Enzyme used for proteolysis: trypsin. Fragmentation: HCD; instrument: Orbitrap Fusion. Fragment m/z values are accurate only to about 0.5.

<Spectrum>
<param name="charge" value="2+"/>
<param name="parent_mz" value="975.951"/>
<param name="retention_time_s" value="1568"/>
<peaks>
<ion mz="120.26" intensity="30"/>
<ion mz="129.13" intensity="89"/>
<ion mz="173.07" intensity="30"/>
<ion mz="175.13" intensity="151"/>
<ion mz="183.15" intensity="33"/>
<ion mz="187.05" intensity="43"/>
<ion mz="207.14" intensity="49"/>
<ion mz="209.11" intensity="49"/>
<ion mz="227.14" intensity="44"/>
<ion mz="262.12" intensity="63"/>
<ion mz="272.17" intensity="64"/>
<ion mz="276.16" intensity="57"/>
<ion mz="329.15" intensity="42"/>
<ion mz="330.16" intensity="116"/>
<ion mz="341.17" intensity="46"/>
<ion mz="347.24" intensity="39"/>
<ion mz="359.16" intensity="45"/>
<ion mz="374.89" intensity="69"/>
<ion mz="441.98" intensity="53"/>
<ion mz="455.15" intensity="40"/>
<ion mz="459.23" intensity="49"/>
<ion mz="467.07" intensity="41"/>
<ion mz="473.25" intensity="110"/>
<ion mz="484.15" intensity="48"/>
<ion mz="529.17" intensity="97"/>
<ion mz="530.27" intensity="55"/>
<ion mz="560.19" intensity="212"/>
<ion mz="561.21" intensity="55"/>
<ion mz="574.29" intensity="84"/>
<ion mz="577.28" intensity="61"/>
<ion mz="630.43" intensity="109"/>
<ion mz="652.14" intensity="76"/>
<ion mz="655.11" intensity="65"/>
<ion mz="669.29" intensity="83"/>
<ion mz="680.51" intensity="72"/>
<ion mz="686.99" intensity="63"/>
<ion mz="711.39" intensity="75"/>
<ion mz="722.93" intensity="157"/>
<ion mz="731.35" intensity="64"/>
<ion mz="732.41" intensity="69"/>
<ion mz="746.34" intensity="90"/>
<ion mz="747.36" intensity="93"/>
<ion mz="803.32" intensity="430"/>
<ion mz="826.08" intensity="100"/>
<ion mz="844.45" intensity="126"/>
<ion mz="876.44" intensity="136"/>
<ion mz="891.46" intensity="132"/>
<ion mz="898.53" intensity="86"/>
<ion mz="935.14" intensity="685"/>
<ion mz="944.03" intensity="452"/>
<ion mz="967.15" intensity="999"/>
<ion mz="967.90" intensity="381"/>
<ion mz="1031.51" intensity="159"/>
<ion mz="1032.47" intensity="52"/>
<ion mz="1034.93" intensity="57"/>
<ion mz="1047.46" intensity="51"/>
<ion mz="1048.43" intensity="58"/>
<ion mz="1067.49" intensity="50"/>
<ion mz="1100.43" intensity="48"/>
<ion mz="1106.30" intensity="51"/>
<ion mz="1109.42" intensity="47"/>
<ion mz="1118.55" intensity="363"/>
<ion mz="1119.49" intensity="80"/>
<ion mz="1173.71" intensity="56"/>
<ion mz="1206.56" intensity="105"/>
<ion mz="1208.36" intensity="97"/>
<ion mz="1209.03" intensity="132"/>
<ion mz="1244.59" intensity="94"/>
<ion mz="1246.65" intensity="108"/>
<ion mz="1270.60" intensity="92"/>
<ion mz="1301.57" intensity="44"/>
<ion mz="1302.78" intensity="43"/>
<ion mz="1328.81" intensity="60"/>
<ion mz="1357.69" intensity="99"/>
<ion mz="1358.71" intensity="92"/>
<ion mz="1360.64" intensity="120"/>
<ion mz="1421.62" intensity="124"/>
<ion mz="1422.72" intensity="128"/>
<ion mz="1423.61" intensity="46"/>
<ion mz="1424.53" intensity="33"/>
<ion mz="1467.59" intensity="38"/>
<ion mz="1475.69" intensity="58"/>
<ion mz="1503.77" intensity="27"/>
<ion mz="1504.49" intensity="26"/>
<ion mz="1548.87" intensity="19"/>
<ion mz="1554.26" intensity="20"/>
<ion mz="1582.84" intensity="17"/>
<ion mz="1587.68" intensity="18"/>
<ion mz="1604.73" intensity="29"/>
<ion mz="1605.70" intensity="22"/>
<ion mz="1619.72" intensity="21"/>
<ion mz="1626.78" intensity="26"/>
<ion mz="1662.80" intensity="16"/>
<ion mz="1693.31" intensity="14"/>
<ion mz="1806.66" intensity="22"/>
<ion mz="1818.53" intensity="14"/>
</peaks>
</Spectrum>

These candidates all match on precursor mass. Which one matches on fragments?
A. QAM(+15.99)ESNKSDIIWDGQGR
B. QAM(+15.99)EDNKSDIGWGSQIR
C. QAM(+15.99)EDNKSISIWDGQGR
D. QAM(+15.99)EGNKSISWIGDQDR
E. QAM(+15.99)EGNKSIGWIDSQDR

Selected: B, QAM(+15.99)EDNKSDIGWGSQIR.

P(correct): 0.98
Identified fragments:
mz,ion
175.13,y1
746.34,y6
803.32,y7
1031.51,y9
1118.55,y10
1246.65,y11
1360.64,y12
1475.69,y13
1604.73,y14
876.44,y15++
347.24,b3
898.53,y8-H2O
1587.68,y14-NH3
183.15,b2-NH3
329.15,b3-H2O
330.16,b3-NH3
459.23,b4-NH3
574.29,b5-NH3
560.19,y5 or y10++
967.15,prec-H2O++
967.90,prec-NH3++
1032.47,y9 isotope
1119.49,y10 isotope
1605.70,y14 isotope